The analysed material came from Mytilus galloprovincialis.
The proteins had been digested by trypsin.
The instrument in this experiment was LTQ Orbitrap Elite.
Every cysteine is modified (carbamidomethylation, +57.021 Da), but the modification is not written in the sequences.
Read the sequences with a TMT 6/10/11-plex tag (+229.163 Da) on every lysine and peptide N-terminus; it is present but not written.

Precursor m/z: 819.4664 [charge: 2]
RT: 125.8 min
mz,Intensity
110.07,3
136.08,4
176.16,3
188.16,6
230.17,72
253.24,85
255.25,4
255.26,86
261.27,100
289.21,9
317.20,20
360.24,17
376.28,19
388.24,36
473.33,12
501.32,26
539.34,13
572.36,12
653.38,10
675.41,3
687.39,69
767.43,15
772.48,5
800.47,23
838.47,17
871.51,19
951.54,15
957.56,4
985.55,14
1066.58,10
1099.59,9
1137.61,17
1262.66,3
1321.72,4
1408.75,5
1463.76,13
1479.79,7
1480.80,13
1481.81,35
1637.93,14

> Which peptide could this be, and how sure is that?
SAIADLANNYK, probability 99%

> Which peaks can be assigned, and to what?
136.08 is imm Y, 230.17 is whole tag, 289.21 is a1, 317.20 is b1, 360.24 is a2, 376.28 is y1, 388.24 is b2, 473.33 is a3, 501.32 is b3, 539.34 is y2, 572.36 is b4, 653.38 is y3, 687.39 is b5, 767.43 is y4, 772.48 is a6, 800.47 is b6, 838.47 is y5, 871.51 is b7, 951.54 is y6, 957.56 is a8, 985.55 is b8, 1066.58 is y7, 1099.59 is b9, 1137.61 is y8, 1262.66 is b10, 1637.93 is p

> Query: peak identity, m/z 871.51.
At m/z 871.51: b7, corresponding to the first 7 residues (SAIADLA), charge 1+.

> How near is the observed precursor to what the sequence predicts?
The m/z should be 819.4668 in theory, so the error is -0.5 ppm.

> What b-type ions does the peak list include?
b1, b2, b3, b4, b5, b6, b7, b8, b9 and b10.